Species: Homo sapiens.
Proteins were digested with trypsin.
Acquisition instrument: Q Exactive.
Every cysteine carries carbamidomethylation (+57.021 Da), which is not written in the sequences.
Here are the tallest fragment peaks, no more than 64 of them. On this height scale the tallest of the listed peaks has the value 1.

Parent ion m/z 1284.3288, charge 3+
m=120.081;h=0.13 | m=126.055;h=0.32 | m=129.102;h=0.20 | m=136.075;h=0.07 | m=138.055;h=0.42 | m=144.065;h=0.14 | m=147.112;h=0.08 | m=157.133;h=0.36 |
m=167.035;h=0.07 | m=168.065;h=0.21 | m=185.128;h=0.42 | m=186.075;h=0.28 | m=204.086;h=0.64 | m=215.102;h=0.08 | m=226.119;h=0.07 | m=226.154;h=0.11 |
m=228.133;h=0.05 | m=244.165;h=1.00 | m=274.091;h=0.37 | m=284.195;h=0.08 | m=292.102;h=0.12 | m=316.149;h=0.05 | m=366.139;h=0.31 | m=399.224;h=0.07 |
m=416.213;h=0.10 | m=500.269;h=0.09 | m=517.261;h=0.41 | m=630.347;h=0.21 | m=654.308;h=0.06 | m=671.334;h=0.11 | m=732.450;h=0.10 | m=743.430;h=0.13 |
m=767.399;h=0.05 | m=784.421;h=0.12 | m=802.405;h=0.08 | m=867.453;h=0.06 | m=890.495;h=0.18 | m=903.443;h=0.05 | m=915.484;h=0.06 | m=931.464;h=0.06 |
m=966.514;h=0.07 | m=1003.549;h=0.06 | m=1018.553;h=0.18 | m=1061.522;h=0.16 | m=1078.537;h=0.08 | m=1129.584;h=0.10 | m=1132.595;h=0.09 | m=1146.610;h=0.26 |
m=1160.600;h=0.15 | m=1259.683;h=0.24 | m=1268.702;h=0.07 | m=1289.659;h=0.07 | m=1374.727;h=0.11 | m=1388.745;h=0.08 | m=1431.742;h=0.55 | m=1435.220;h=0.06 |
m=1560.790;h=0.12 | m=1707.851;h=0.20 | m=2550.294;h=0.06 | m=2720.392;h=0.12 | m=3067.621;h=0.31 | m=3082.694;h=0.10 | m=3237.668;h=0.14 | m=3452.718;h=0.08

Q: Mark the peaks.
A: 120.081 [immonium F] | 129.102 [y1-18] | 147.112 [y1] | 157.133 [a2] | 185.128 [b2] | 215.102 [int VD] | 226.154 [y2-18] | 244.165 [y2] | 284.195 [b3] | 316.149 [int VDT] | 399.224 [b4] | 416.213 [y4] | 500.269 [b5] | 517.261 [y5] | 630.347 [y6] | 654.308 [b7-17] | 671.334 [b7] | 743.430 [y7] | 767.399 [b8-17] | 784.421 [b8] | 867.453 [b9-18] | 890.495 [y8] | 966.514 [b10-18] | 1018.553 [y9] | 1129.584 [y10-17] | 1146.610 [y10] | 1259.683 [y11] | 1289.659 [b13] | 1374.727 [y12] | 1431.742 [y13] | 1560.790 [y14] | 1707.851 [y15] | 2720.392 [y24] | 3237.668 [y29] | 3452.718 [y31]

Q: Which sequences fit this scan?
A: AIVDTNGITVFGTRILDEEVFEGDIQQFLITGDPK - firm

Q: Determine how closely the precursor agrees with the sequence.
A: Theory gives m/z 1284.3298; the error is then -0.8 ppm.

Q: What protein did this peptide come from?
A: Collagen alpha-1(XI) chain (COL11A1, P12107), residues 196 to 230.

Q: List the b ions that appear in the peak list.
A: b2, b3, b4, b5, b7, b8 and b13.

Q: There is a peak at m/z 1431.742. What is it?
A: mz=1431.742; ion=y13; description=the last 13 residues (GDIQQFLITGDPK), charge 1+